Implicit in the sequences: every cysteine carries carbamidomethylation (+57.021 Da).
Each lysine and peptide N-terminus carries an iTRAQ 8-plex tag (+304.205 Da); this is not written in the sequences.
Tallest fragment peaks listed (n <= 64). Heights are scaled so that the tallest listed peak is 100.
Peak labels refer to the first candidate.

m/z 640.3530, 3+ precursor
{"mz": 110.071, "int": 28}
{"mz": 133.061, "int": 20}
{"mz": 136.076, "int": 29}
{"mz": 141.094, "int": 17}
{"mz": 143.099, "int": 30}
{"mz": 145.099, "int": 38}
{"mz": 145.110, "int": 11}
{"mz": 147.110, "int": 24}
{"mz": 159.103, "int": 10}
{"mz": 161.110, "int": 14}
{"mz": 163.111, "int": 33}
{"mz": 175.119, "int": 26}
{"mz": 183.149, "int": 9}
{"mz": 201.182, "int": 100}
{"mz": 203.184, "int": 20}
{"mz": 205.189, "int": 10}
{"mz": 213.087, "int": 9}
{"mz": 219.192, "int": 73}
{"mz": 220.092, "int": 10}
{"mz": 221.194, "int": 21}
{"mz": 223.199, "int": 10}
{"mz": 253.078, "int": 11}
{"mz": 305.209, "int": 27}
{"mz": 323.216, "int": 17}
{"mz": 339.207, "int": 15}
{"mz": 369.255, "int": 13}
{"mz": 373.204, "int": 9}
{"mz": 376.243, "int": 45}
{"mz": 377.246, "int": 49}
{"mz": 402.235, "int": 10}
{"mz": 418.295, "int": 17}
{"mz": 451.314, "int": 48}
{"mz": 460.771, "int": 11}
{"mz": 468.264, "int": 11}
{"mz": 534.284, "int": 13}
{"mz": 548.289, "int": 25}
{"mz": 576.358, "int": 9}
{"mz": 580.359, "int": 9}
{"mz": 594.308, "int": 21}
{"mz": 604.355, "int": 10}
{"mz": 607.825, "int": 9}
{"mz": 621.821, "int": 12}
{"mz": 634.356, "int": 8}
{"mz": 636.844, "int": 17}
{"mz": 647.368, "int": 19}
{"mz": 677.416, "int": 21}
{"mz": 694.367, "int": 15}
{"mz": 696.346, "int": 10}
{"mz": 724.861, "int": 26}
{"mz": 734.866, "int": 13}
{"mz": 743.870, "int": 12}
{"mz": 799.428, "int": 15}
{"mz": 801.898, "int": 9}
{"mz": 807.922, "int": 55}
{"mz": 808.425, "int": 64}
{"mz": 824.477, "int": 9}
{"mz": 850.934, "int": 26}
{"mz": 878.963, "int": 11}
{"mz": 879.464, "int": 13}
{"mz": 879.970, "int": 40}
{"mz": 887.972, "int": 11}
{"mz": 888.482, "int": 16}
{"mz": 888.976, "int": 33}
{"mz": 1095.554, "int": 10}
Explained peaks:
- 451.314: y1 +K
- 580.359: y2 +E
- 677.416: y3 +P
- 339.207: y3^2
- 824.477: y4 +F
- 636.844: y7^2 +RYE
- 694.367: y8^2 +D
- 418.295: b1 +I
- 647.368: b3 +ND
- 402.235: b4^2 +R
- 1095.554: b6 +YE
- 548.289: b6^2
- 621.821: b7^2 +F
- 734.866: b9^2 +PE
- 468.264: y5-H2O^2
- 634.356: prec-H2O^3
- 136.076: imm. Y
- 305.209: cleaved tag
Rank 1: INDRYEFPEK
How sure: near certain
Modifications: only the fixed ones
Formula: C73[13C]14H135N21[15N]2O25
Error: -2.0 ppm
Explained intensity: 23%
Cleavages seen: 8 of 9
Protein match: Ubiquitin carboxyl-terminal hydrolase 7 (C7M84_001656, A0A3R7ML36)
Location: 382-391
Neutral mass: 1918.037 Da

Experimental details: This sample is of Penaeus vannamei origin. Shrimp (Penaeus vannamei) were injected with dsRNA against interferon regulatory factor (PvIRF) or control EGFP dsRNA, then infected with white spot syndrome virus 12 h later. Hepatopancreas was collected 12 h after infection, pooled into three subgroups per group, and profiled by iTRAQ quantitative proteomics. Sample details: material: hepatopancreas; treatment: white spot syndrome virus infection; time: 12 h post infection. Peptides were produced with trypsin as the protease. For these measurements the instrument was Q Exactive HF.